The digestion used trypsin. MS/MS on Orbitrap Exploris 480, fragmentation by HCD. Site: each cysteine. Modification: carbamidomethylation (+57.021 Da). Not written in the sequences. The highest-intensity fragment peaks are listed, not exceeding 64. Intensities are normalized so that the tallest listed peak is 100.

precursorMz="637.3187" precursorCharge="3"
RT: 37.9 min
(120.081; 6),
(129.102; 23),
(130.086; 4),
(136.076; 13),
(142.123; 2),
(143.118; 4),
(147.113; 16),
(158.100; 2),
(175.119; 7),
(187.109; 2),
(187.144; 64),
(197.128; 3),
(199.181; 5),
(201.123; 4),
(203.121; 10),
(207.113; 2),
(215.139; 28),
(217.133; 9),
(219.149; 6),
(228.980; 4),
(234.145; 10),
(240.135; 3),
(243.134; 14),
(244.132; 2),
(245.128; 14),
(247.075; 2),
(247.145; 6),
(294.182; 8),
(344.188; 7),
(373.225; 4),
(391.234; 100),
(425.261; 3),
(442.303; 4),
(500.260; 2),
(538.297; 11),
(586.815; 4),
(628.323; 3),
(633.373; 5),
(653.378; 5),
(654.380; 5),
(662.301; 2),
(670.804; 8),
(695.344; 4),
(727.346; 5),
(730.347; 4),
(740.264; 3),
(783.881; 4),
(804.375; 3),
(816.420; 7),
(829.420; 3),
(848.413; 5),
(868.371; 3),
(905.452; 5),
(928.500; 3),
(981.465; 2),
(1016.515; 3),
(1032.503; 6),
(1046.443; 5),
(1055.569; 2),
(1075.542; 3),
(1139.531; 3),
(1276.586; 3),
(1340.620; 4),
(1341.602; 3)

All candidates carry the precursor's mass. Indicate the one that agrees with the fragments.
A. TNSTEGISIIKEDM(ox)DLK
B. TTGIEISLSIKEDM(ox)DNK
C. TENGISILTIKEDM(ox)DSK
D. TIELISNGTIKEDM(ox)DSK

TIELISNGTIKEDM(ox)DSK (D). Matched b and y ions by option: 2 for A, 1 for B, 5 for C and 13 for D.

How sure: 0.99
Interpreted peaks: 147.113 = y1 | 234.145 = y2 | 740.264 = y6 | 868.371 = y7 | 981.465 = y8 | 1139.531 = y10 | 1340.620 = y12 | 670.804 = y12++ | 727.346 = y13++ | 783.881 = y14++ | 848.413 = y15++ | 215.139 = b2 | 344.188 = b3 | 129.102 = y1-H2O | 130.086 = y1-NH3 | 804.375 = y7-CH4SO | 662.301 = y12-NH3++ | 695.344 = y13-CH4SO++ | 197.128 = b2-H2O | 187.144 = a2